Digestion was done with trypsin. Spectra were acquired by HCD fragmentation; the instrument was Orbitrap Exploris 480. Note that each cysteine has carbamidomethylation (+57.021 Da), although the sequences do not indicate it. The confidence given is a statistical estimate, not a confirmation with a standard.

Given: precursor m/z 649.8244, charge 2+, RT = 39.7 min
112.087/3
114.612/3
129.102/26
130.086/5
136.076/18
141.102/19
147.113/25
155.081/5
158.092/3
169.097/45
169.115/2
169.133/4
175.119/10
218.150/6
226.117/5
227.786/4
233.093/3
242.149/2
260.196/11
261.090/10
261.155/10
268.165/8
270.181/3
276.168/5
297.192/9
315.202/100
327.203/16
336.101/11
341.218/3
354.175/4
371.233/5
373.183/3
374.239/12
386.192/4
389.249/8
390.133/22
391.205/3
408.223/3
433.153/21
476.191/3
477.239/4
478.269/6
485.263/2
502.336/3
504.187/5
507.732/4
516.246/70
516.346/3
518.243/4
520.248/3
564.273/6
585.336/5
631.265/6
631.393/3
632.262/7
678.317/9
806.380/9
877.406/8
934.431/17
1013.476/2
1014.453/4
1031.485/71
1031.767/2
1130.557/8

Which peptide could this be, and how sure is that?
APVPGAQNSSQSR 0.99

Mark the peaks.
mz,ion
175.119,y1+
477.239,y4+
564.273,y5+
678.317,y6+
806.380,y7+
877.406,y8+
934.431,y9+
1031.485,y10+
516.246,y10++
1130.557,y11+
169.097,b2+
268.165,b3+
158.092,y1-NH3+
373.183,y3-NH3+
1013.476,y10-H2O+
1014.453,y10-NH3+
507.732,y10-NH3++
141.102,a2+
155.081,internal-PG
226.117,internal-PGA
354.175,internal-PGAQ
112.087,imm(R-NH3)

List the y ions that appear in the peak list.
y1, y4, y5, y6, y7, y8, y9, y10 and y11.